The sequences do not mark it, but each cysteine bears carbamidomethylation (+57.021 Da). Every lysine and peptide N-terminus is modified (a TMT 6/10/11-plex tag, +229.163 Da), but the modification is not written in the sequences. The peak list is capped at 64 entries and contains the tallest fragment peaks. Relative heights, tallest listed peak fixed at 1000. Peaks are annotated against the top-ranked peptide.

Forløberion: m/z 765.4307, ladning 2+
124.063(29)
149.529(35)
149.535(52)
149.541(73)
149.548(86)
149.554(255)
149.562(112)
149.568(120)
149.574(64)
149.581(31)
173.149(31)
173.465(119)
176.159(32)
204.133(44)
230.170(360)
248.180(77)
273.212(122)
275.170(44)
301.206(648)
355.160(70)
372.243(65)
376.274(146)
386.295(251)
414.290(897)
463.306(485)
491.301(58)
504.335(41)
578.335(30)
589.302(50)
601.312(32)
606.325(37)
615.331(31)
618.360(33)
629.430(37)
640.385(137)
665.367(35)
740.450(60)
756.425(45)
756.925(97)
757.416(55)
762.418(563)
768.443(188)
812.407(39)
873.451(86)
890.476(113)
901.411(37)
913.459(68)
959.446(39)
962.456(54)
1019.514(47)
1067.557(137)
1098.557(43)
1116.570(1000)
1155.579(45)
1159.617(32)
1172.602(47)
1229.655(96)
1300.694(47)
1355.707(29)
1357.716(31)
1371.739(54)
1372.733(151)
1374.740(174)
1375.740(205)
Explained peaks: 230.170 is tag ion | 273.212 is a1 | 301.206 is b1 | 355.160 is int PEQ | 376.274 is y1 | 386.295 is a2 | 414.290 is b2 | 463.306 is y2 | 578.335 is y3 | 606.325 is y9-18(2+) | 615.331 is y9(2+) | 640.385 is b4 | 665.367 is y4 | 740.450 is a5 | 756.425 is p-18(2+) | 762.418 is y5 | 768.443 is b5 | 873.451 is y6-17 | 890.476 is y6 | 1019.514 is y7 | 1067.557 is b8 | 1098.557 is y8-18 | 1116.570 is y8 | 1229.655 is y9
Sequence: AIPEQPSDSK, probability 99%
Formula: C61[13C]8H114N14[15N]2O22
Calculated monoisotopic mass: 1528.8503 Da
Error: -2.2 ppm
Intensity explained: 67%
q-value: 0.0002
Taxon: Chaetomium thermophilum
Measured neutral mass: 1528.847 Da
Residues whose order the peaks leave open: none

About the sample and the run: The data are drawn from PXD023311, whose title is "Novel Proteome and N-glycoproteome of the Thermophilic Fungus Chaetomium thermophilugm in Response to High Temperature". Material from Thermochaetoides thermophila was analysed. Conditions of this sample: strain: CGMCC 3.17990; material: mycelium; medium: CCM medium; time: 3 days growth; temperature: 30, 50 and 55 °C mixed in one TMT set; fraction: 9. enzyme=trypsin. Tandem mass spectra were obtained on Q Exactive Plus by means of HCD fragmentation.